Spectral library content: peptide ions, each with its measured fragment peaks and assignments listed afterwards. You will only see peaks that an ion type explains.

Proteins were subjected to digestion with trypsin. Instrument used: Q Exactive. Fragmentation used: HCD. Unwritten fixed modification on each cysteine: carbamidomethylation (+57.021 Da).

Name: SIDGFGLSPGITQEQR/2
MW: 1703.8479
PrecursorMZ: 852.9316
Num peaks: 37
120.0810 182 immonium F
173.0559 29 DG internal
173.1286 279 a2
175.1191 114 y1
177.1023 46 GF-CO internal
201.1235 111 b2
205.0970 43 GF internal
215.1392 28 IT internal
258.1453 52 GLS internal
262.1188 62 GFG internal
303.1788 138 y2
316.1508 37 b3
320.1246 55 DGF internal
355.1614 39 b4-H2O
373.1720 41 b4
377.1452 64 DGFG internal
432.2202 31 y3
464.7455 56 y8++
502.2303 27 b5-H2O
549.2675 28 a6
559.2513 81 b6-H2O
560.2779 37 y4
577.2599 28 b6
661.3273 192 y5
759.3674 24 b8-H2O
774.4108 32 y6
831.4328 97 y7
911.4574 77 y8-NH3
928.4848 999 y8
997.5096 37 y9-H2O
998.4888 39 y9-NH3
1015.5169 658 y9
1128.6022 150 y10
1185.6223 501 y11
1332.6885 45 y12
1389.7153 66 y13
1504.7426 68 y14
How sure: firm, 99%

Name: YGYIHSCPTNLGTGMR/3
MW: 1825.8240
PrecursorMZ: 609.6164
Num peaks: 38
136.0759 999 immonium Y
158.0923 73 y1-NH3
171.1130 51 LG internal
175.1190 176 y1
181.0976 42 PT-H2O internal
193.0971 70 a2
199.1078 31 PT internal
221.0919 91 b2
225.0983 63 HS internal
248.0692 30 SC internal
251.1505 37 IH internal
289.1332 41 y2-NH3
346.1544 71 y3-NH3
363.1810 65 y3
384.1539 88 b3
385.1289 41 HSC internal
414.2132 28 YIH internal
446.2199 31 y4-H2O
464.2285 115 y4
471.2365 36 GYIH internal
503.2400 56 y5-H2O
504.2254 49 y5-NH3
521.2502 578 y5
634.3375 189 y6
656.7987 55 y12-H2O++
665.8026 45 y12++
721.3310 37 b6
731.3517 65 y7-NH3
748.3768 244 y7
849.4243 63 y8
853.3638 56 a7
863.3508 69 b7-H2O
881.3593 94 b7
929.4547 55 y9-NH3
946.4778 72 y9
1061.4489 31 b9-H2O
1176.5162 40 y11-NH3
1193.5349 96 y11
How sure: firm, 99%